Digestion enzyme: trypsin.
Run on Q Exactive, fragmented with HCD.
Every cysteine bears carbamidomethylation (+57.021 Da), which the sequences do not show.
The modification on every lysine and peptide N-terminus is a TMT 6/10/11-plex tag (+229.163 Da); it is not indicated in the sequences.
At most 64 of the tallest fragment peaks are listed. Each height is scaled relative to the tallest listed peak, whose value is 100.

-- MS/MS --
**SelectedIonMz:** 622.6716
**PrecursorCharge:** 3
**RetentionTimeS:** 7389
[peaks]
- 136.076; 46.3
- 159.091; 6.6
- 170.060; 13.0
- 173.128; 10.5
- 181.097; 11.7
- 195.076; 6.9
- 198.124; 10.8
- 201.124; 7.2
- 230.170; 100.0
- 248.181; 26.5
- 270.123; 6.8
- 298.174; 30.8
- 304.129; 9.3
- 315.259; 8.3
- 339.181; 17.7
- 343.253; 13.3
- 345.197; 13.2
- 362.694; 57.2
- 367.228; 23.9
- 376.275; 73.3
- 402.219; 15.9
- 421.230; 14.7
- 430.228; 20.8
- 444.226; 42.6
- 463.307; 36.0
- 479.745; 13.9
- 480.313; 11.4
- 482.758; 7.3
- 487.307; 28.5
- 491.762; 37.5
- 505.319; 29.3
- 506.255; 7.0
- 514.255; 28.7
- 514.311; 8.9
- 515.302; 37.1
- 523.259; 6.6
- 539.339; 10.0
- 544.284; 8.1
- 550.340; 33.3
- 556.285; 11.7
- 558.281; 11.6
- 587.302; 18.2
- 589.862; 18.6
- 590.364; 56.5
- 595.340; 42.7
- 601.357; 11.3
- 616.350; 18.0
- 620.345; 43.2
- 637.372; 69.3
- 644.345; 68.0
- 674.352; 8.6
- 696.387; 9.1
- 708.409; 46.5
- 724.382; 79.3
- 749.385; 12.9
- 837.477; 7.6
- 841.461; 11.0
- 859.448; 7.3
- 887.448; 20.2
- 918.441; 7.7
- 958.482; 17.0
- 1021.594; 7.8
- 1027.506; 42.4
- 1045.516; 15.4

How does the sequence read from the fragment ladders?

In neutral form, the 3+ precursor at m/z 622.6716 has a mass of 1864.993 Da.

y ladder, read from the C-terminal end, beginning with water plus a proton (19.018):
y1 376.275: +357.257 = K(+229.16)
y2 463.307: +87.032 = S
y3 550.340: +87.033 = S
y4 637.372: +87.032 = S
y5 708.409: +71.037 = A
From the last y ion to the intact peptide (MH+): 1157.59 = a stretch that the mass alone does not identify

With a proton (1.007) as the starting point, the b ladder from the N-terminus reads:
b1 367.228: +366.221 = H with the terminal +229.16
b2 480.313: +113.085 = L/I
b3 595.340: +115.027 = D
b4 724.382: +129.042 = E
b5 887.448: +163.066 = Y
b6 958.482: +71.034 = A
b7 1045.516: +87.034 = S

Given the precursor mass, the b ion at 1045.516 and the y ion at 708.409 break bonds that are 113.08 apart: L/I

Answer: the peptide is HLDEYASIASSSK, with calculated mass 1864.994 Da. The masses do not tell L from I, so that choice is not read from the ladders.

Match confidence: 99%
What each peak is: Y immonium (136.076), internal-SI-CO (173.128), internal-SI (201.124), intact tag (230.170), b3^2 (298.174), b4^2 (362.694), b1 (367.228), y1 (376.275), b5^2 (444.226), y2 (463.307), b6^2 (479.745), b2 (480.313), b7-H2O^2 (514.255), b7^2 (523.259), y3 (550.340), b3 (595.340), y4-NH3 (620.345), y4 (637.372), a4 (696.387), y5 (708.409), b4 (724.382), a5 (859.448), b5 (887.448), b6 (958.482), b7-H2O (1027.506), b7 (1045.516)